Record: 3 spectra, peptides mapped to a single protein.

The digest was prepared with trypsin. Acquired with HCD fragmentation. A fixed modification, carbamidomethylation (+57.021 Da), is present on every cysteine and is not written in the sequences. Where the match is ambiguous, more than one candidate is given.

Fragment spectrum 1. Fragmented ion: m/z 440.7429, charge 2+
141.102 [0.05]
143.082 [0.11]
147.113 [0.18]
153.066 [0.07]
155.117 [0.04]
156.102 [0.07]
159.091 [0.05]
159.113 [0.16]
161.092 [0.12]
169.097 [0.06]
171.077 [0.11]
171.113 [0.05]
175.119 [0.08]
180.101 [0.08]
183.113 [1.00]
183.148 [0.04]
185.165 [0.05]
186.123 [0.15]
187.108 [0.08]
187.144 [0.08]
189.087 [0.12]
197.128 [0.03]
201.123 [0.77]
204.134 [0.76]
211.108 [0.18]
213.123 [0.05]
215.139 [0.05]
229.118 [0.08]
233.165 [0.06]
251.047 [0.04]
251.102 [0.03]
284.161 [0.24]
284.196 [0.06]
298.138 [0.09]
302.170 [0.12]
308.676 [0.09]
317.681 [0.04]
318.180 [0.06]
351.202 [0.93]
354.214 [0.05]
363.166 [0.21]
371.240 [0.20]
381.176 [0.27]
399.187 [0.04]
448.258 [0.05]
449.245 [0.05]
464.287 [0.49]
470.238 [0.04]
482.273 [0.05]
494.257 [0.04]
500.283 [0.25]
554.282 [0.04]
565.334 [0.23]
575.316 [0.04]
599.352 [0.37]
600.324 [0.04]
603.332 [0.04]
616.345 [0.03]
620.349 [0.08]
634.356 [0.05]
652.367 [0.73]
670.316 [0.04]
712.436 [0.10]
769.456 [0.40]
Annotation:
y1 147.11
y2 204.13
y3 351.20
y4 464.29
y5 565.33
y6 652.37
b2 229.12
y2-H2O 186.12
y2-NH3 187.11
y6-H2O 634.36
y6-H2O++ 317.68
b2-H2O 211.11
b3-H2O 298.14
b4-H2O 399.19
a2 201.12
int. ST-CO 161.09
int. ST-H2O 171.08
int. TL-CO 187.14
int. ST 189.09
int. TL-H2O 197.13
int. TL 215.14
int. STL-H2O 284.16
int. STL 302.17
int. LFG 318.18
Match: EVSTLFGK
Posterior probability: 99%

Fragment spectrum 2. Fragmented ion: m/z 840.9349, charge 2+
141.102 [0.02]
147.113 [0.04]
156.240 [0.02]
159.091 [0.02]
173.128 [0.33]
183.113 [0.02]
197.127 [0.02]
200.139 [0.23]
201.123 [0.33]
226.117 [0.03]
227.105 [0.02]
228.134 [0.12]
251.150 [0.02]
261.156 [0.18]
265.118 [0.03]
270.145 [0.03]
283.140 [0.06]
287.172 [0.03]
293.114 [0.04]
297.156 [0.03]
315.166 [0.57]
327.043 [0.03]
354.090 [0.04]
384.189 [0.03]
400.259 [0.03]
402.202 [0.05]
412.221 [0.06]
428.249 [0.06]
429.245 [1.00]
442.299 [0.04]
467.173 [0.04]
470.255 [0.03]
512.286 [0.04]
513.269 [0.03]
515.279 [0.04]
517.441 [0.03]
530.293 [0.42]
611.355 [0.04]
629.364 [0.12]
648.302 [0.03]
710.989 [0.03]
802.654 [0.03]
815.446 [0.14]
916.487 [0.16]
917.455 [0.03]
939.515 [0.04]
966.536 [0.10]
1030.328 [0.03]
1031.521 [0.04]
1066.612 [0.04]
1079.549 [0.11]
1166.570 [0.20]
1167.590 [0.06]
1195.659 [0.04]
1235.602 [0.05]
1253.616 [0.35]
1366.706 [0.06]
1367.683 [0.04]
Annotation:
y1 147.11
y2 261.16
y4 429.25
y5 530.29
y6 629.36
y7 815.45
y8 916.49
y9 1079.55
y10 1166.57
y11 1253.62
y12 1366.71
b2 201.12
b3 315.17
b4 428.25
b5 515.28
y4-NH3 412.22
y5-H2O 512.29
y5-NH3 513.27
y6-H2O 611.36
b2-H2O 183.11
b3-H2O 297.16
b11-NH3 1235.60
a2 173.13
a3 287.17
int. LN-CO 200.14
int. LN 228.13
int. YT 265.12
int. TPA 270.15
int. PAN 283.14
int. TPAN 384.19
imm W 159.09
Match: SLNISSYTWVTPANK
Posterior probability: 99%

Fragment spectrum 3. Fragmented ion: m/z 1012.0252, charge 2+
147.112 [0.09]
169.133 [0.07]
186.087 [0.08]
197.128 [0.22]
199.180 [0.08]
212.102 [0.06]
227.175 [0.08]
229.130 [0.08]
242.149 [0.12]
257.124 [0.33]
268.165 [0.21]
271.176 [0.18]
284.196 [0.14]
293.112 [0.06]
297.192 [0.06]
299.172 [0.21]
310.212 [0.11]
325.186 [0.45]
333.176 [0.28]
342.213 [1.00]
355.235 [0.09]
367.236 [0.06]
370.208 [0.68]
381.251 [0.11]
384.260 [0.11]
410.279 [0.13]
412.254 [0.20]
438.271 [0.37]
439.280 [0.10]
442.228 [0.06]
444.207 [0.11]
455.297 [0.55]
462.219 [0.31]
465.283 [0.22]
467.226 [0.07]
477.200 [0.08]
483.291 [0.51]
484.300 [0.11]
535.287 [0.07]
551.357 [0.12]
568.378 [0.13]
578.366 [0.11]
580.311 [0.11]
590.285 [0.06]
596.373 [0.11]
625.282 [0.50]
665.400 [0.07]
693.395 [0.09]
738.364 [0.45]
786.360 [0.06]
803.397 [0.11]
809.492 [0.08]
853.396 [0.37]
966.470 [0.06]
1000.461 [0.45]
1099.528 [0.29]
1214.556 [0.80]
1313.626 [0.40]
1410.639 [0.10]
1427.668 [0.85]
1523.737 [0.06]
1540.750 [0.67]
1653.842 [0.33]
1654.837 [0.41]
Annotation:
y1 147.11
y3 333.18
y4 462.22
y5 625.28
y6 738.36
y7 853.40
y8 1000.46
y9 1099.53
y10 1214.56
y11 1313.63
y12 1427.67
y13 1540.75
y14 1653.84
b4 257.12
b5 370.21
b6 483.29
b7 596.37
b9 809.49
y4-H2O 444.21
y12-NH3 1410.64
y13-NH3 1523.74
b6-H2O 465.28
b7-H2O 578.37
b8-NH3 693.40
a4 229.13
a5 342.21
a6 455.30
a7 568.38
int. GAG 186.09
int. LL-CO 199.18
int. LL 227.18
int. AGL 242.15
int. GLL 284.20
int. YE 293.11
int. GAGL 299.17
int. AGLL 355.24
int. LNVD 442.23
int. DVFD 477.20
y14 isotope 1654.84
Match: AGAGLLLNVDVFDLYEGEK
Posterior probability: 99%

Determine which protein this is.
Phenylalanine--tRNA ligase beta subunit (pheT, Q6MMJ1, Bdellovibrio bacteriovorus).

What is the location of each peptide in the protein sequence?
EVSTLFGK (181-188), SLNISSYTWVTPANK (640-654), AGAGLLLNVDVFDLYEGEK (749-767).

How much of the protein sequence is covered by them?
They cover 42 of 813 residues (5%).